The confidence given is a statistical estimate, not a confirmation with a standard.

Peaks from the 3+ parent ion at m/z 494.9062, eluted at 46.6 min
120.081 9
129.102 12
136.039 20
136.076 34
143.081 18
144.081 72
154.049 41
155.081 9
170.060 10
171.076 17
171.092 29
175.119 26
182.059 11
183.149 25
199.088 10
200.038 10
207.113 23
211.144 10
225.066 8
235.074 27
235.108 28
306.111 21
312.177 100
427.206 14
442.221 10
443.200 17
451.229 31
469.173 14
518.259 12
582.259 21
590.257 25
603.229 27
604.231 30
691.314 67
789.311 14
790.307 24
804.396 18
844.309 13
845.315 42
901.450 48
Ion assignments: 175.12 y1 | 312.18 y2 | 427.21 y3 | 691.31 y5 | 804.40 y6 | 901.45 y7 | 451.23 y7^2 | 235.07 b2 | 306.11 b3 | 469.17 b4 | 582.26 b5 | 442.22 y7-18^2 | 171.08 b2-64 | 518.26 b5-64 | 183.15 internal LP-28 | 207.11 internal AY-28 | 211.14 internal LP | 235.11 internal AY | 136.08 immonium Y
Call: SM[Oxidation]AYLPLTYDHR (very strong, 99%)
Precursor error: -0.4 ppm
Explained intensity: 55%
Cleavages seen: 9 of 11
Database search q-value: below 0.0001
Organism: Amycolatopsis mediterranei
Measured neutral mass: 1481.697 Da

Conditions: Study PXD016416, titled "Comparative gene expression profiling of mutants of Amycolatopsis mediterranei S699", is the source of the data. Sample: Amycolatopsis mediterranei S699. Sample conditions: material: cells. Proteins were subjected to digestion with trypsin. Which instrument? Q Exactive.